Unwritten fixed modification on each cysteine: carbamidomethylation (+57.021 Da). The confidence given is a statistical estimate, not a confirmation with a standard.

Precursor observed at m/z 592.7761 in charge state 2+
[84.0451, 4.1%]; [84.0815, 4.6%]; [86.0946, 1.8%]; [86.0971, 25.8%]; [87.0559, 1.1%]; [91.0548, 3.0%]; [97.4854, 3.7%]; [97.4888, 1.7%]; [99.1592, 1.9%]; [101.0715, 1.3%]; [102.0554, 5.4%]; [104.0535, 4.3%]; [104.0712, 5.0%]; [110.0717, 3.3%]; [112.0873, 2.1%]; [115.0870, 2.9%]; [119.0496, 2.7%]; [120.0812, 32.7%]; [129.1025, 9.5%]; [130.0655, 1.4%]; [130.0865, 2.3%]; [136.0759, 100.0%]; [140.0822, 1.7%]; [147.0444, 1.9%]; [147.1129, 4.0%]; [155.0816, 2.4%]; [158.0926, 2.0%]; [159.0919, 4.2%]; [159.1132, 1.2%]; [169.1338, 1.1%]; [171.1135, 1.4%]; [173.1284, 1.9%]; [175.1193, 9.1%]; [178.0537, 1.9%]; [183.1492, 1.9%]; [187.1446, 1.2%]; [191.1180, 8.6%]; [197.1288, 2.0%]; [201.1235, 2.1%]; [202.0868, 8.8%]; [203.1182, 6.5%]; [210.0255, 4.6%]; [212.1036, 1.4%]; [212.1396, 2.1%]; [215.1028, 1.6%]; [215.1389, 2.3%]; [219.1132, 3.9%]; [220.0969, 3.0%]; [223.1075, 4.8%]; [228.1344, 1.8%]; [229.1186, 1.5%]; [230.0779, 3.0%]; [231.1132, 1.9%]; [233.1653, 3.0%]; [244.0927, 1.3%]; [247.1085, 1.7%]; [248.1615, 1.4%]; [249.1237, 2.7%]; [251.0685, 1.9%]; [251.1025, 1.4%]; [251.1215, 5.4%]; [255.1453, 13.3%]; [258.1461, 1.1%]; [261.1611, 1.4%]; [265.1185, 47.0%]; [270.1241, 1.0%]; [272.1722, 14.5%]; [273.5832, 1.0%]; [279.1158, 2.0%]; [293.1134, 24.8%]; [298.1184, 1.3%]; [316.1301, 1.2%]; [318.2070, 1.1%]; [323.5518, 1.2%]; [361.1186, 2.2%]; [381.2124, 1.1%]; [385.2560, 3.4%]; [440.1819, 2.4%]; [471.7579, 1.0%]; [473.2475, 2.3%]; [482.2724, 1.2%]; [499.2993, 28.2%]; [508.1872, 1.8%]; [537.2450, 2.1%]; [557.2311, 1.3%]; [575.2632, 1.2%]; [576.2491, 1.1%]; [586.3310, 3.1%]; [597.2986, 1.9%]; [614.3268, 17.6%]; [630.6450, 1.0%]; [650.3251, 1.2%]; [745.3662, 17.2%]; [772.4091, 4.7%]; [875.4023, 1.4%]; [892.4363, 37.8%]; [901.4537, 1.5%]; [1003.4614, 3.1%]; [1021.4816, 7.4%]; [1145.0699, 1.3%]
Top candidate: YEFMDNLPR
Probability correct: 99%
Calculated mass: 1183.5332 Da
Interpreted peaks: 84.0451 [immonium E-H2O]; 86.0971 [immonium L/I]; 87.0559 [immonium N]; 102.0554 [immonium E]; 104.0535 [immonium M]; 112.0873 [immonium R-NH3]; 120.0812 [immonium F]; 136.0759 [immonium Y]; 158.0926 [y1-NH3]; 175.1193 [y1]; 228.1344 [internal-NL]; 230.0779 [internal-DN]; 251.1215 [internal-FM-CO]; 255.1453 [y2-NH3]; 265.1185 [a2]; 272.1722 [y2]; 279.1158 [internal-FM]; 293.1134 [b2]; 361.1186 [internal-MDN]; 385.2560 [y3]; 440.1819 [b3]; 482.2724 [y4-NH3]; 499.2993 [y4]; 508.1872 [internal-FMDN]; 597.2986 [y5-NH3]; 614.3268 [y5]; 745.3662 [y6]; 875.4023 [y7-NH3]; 892.4363 [y7]; 1003.4614 [y8-H2O]; 1021.4816 [y8]

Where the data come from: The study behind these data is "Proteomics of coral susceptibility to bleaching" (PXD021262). The sample: organism: Montipora capitata; material: coral tissue and skeletal matrix. The protease here was trypsin. Instrument: Q Exactive (fragmentation by HCD).